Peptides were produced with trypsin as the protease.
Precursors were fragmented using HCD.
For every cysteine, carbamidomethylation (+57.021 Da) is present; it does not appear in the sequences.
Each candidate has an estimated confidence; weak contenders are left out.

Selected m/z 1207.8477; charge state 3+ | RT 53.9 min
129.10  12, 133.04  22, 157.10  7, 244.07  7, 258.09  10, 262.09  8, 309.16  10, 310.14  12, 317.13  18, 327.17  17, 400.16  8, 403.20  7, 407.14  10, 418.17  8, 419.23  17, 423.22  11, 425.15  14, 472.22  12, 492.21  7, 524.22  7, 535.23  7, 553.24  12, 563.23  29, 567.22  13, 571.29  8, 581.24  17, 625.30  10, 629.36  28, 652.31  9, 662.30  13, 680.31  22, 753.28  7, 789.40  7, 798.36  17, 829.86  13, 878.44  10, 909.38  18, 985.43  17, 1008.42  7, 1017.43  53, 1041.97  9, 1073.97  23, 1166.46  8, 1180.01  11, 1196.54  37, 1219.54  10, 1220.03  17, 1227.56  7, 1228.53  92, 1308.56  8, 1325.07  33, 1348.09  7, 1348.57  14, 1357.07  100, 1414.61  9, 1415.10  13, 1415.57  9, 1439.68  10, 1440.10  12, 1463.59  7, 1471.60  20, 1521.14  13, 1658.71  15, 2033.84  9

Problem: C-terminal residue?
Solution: That is lysine (K).

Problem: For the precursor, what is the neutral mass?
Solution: 3620.521 Da, from (m/z − 1.00728) × 3.

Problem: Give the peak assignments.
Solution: [(129.10, "a2"), (133.04, "imm(C(cam))"), (157.10, "b2"), (244.07, "internal-CT-H2O"), (258.09, "internal-PC"), (262.09, "internal-CT"), (310.14, "internal-PPD"), (317.13, "b3"), (400.16, "b4-H2O"), (407.14, "internal-CTY-H2O"), (418.17, "b4"), (419.23, "y4"), (423.22, "internal-PPDI"), (425.15, "internal-CTY"), (492.21, "internal-YVND"), (524.22, "internal-VCTY"), (553.24, "a5"), (563.23, "b5-H2O"), (567.22, "internal-PCPPD"), (581.24, "b5"), (629.36, "y6"), (652.31, "a6"), (662.30, "b6-H2O"), (680.31, "b6"), (789.40, "y7"), (829.86, "y13^2"), (909.38, "b8"), (985.43, "y16-CH4SO^2"), (1008.42, "y16-H2O^2"), (1017.43, "y16^2"), (1041.97, "y17-CH4SO^2"), (1073.97, "y17^2"), (1166.46, "b10"), (1180.01, "y19^2"), (1196.54, "y20-CH4SO^2"), (1219.54, "y20-H2O^2"), (1220.03, "y20-NH3^2"), (1227.56, "y10"), (1228.53, "y20^2"), (1308.56, "y21^2"), (1348.09, "y22-H2O^2"), (1348.57, "y22-NH3^2"), (1357.07, "y22^2"), (1471.60, "y24^2"), (1521.14, "y25^2"), (1658.71, "y13"), (2033.84, "y16")]

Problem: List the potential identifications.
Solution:
* GVCTYVNDPCPPDIPYDCRDQM[+15.9949]YCPLGTNK (prob. 99%)

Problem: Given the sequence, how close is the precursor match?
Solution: The expected m/z is 1207.8452, making the error +2.0 ppm.